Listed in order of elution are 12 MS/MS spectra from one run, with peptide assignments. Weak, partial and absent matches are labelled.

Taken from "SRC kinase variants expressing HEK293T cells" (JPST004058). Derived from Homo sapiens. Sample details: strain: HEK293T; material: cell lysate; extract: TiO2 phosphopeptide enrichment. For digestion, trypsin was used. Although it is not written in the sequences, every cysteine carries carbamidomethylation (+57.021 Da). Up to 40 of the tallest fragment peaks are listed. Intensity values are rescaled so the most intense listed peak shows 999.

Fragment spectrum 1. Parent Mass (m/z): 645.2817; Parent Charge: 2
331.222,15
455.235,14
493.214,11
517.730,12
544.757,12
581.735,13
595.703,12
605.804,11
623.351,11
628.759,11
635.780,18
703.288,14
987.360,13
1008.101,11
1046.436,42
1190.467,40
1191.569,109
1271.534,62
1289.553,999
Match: KDVDEY(+79.97)ERR
P(correct): 0.90
PTMs: phosphorylation on Y6
Chemical formula: C50H81N16O22P
Intensity explained: 75%
Taxon: Homo sapiens
Precursor neutral mass: 1288.549 Da
Peak annotations:
1289.55,precursor
1046.44,y7
331.22,y2
703.29,y4

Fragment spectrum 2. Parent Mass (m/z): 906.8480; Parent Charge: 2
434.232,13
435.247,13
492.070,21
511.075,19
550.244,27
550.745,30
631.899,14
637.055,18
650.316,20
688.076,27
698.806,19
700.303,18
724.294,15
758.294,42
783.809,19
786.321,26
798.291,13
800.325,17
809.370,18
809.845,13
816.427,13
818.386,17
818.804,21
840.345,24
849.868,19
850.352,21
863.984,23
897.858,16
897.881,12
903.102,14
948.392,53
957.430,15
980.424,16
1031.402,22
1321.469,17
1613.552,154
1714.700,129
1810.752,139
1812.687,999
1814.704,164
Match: AKPPS(+79.97)SSS(+79.97)TCTDSATR
P(correct): 0.15
Close rivals: AKPPSSS(+79.97)S(+79.97)TCTDSATR, 0.10; AKPPSS(+79.97)SS(+79.97)TCTDSATR, 0.10; AKPPS(+79.97)SSST(+79.97)CTDSATR, 0.10
Precursor neutral mass: 1811.681 Da
Peak annotations (best match):
1812.69,precursor
1613.55,y14
758.29,y14-H3PO4 2+
650.32,y6
1321.47,y12-H3PO4
897.86,precursor-H2O 2+
980.42,y9-H3PO4
798.29,y14-H2O 2+
434.23,y4

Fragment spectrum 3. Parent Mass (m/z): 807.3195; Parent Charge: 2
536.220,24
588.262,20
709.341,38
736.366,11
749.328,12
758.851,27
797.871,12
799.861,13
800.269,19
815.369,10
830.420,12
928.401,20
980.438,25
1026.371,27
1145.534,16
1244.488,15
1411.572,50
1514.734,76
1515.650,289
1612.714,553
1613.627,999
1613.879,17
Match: SDGEAKPEPS(+79.97)PS(+79.97)PR
P(correct): 0.90
PTMs: phosphorylation on S10 and phosphorylation on S12
Chemical formula: C60H98N18O30P2
Intensity explained: 52%
Taxon: Homo sapiens
Precursor neutral mass: 1612.624 Da
Peak annotations:
1613.63,precursor
1411.57,y12
1026.37,y8
980.44,b10-H3PO4
536.22,y4
588.26,b6
928.40,y8-H3PO4
800.27,y6
1244.49,b12-H3PO4

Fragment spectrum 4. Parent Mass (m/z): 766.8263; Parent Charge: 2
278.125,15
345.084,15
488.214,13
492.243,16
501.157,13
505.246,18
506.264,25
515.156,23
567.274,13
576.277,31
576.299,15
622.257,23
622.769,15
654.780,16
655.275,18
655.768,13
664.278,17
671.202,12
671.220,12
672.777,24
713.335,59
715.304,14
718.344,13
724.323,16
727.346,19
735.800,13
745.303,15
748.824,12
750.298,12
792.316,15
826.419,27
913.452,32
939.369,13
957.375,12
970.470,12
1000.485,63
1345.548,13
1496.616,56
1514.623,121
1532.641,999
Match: STTY(+79.97)SSLHASENR
P(correct): 0.99
PTMs: phosphorylation on Y4
Chemical formula: C59H94N19O27P
Intensity explained: 70%
Taxon: Homo sapiens
Precursor neutral mass: 1531.638 Da
Peak annotations:
1532.64,precursor
1000.49,y9
713.34,y6
913.45,y8
576.28,y5
826.42,y7
622.26,y10 2+
515.16,b4-H2O
664.28,y11-NH3 2+
488.21,y4-NH3
939.37,b8-H2O
957.38,b8

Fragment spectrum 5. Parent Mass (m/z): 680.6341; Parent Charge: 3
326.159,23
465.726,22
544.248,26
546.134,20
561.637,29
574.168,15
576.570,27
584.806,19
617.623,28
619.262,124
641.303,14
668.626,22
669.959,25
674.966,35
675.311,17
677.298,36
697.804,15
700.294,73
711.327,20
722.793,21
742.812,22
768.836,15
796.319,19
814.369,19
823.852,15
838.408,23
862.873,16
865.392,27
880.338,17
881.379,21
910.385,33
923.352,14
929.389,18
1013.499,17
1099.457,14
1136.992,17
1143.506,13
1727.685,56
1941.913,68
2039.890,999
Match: ALMTSHGSVEGRS(+79.97)PSSNDK
P(correct): 0.30
Close rivals: ALMTSHGSVEGRSPSS(+79.97)NDK, 0.10; ALMTSHGSVEGRSPS(+79.97)SNDK, 0.10; ALMTSHGS(+79.97)VEGRSPSSNDK, 0.05
Precursor neutral mass: 2038.880 Da
Peak annotations (best match):
2039.89,precursor
619.26,y11-H2O 2+
700.29,y13 2+
674.97,precursor-NH3 3+
881.38,b17-NH3 2+
862.87,y16 2+
768.84,y14 2+
823.85,b16-H2O 2+
641.30,b6

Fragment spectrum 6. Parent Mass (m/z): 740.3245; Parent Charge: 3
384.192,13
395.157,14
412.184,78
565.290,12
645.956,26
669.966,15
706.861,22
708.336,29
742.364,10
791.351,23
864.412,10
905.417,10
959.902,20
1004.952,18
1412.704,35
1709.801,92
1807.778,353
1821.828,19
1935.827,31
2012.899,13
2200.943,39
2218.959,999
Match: DPAQPMS(+79.97)PGEATQSGARPADR
P(correct): 0.60
Precursor neutral mass: 2217.952 Da
Peak annotations:
2218.96,precursor
1807.78,y17
1709.80,y17-H3PO4
412.18,b4
1412.70,y14
1935.83,y18
645.96,y18 3+
706.86,y14 2+
959.90,y18-NH3 2+
395.16,b4-NH3
565.29,y11 2+

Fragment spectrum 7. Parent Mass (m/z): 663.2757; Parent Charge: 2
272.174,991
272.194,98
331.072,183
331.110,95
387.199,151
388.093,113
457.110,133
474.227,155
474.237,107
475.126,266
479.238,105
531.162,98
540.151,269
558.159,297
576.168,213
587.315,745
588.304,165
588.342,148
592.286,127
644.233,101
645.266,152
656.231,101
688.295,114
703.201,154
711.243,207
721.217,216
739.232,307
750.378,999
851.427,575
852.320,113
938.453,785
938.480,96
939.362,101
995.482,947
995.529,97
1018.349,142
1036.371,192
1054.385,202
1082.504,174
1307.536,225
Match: Y(+79.97)SGSTYLSDPR
P(correct): 0.99
PTMs: phosphorylation on Y1
Chemical formula: C54H81N14O23P
Intensity explained: 77%
Taxon: Homo sapiens
Precursor neutral mass: 1324.537 Da
Peak annotations:
750.38,y6
272.17,y2
995.48,y9
938.45,y8
587.32,y5
851.43,y7
739.23,b6
558.16,b5-H2O
475.13,b4
721.22,b6-H2O
576.17,b5
711.24,a6
1054.39,b9
1036.37,b9-H2O
331.07,b2
1082.50,y10
474.23,y4
387.20,y3
457.11,b4-H2O
388.09,b3
852.32,b7
939.36,b8

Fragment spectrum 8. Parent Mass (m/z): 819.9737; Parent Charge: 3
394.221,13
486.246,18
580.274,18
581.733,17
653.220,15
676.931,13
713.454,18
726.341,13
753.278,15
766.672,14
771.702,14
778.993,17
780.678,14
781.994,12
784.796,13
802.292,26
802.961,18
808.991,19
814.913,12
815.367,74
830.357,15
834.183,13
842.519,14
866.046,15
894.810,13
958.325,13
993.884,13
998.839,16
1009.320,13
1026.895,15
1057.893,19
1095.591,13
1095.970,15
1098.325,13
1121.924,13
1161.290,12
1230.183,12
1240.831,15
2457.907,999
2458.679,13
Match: SQESGY(+79.97)YDRMDY(+79.97)EDDRLR
P(correct): 0.10
Close rivals: SQESGYY(+79.97)DRMDY(+79.97)EDDRLR, 0.10; SQESGY(+79.97)Y(+79.97)DRMDYEDDRLR, 0.10
Precursor neutral mass: 2456.899 Da
Peak annotations (best match):
2457.91,precursor
1121.92,y16 2+

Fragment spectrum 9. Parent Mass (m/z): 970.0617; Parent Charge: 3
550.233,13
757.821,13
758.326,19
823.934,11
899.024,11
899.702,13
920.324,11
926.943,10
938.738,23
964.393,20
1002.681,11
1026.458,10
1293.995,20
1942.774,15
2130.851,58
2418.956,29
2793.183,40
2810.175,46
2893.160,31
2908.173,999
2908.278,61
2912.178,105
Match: not identified
Precursor neutral mass: 2907.163 Da

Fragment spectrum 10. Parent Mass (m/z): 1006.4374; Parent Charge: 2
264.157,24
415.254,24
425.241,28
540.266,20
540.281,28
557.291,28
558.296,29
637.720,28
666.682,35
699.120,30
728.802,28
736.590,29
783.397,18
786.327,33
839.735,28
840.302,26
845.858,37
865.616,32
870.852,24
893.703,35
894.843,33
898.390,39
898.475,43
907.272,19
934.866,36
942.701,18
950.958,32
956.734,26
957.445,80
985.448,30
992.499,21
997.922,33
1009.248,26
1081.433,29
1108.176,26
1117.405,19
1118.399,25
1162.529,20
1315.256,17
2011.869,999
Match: LLDTNPEINQSDSQDS(+79.97)R
P(correct): 0.20
Close rivals: LLDTNPEINQS(+79.97)DSQDSR, 0.20; LLDTNPEINQSDS(+79.97)QDSR, 0.15
Precursor neutral mass: 2010.860 Da
Peak annotations (best match):
2011.87,precursor
957.45,precursor-H3PO4 2+
997.92,precursor-NH3 2+
557.29,b5
425.24,b4-H2O
992.50,b9-H2O
540.27,b5-NH3
783.40,b7

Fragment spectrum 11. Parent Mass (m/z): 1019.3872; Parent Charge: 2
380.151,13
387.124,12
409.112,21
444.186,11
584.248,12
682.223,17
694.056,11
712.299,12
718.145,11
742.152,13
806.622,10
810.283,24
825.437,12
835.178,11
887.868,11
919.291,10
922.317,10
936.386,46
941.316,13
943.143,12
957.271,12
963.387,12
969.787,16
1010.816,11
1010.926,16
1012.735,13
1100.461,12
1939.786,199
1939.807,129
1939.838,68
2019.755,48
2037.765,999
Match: S(+79.97)PGSSWQEYGPSDTCGSR
P(correct): 0.50
Close rivals: SPGS(+79.97)SWQEYGPSDTCGSR, 0.05
Precursor neutral mass: 2036.760 Da
Peak annotations (best match):
2037.77,precursor
936.39,y9
810.28,b7
409.11,b4
682.22,b6
584.25,b6-H3PO4
712.30,b7-H3PO4

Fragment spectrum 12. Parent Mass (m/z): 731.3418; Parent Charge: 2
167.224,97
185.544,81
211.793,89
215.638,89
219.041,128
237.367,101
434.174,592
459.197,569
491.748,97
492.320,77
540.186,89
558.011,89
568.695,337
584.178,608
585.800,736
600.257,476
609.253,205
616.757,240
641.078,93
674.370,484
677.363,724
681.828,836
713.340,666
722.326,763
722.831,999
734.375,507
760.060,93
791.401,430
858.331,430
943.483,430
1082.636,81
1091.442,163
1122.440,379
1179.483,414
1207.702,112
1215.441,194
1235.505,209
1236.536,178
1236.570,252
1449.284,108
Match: LLGSGY(+79.97)GGLTGGSSR
P(correct): 0.85
PTMs: phosphorylation on Y6
Chemical formula: C58H97N18O24P
Intensity explained: 30%
Taxon: Homo sapiens
Precursor neutral mass: 1460.669 Da
Peak annotations:
722.83,precursor-NH3 2+
722.33,precursor-H2O 2+
677.36,y7
734.38,y8
791.40,y9
1235.51,y13
609.25,y13-H2O 2+
1091.44,y11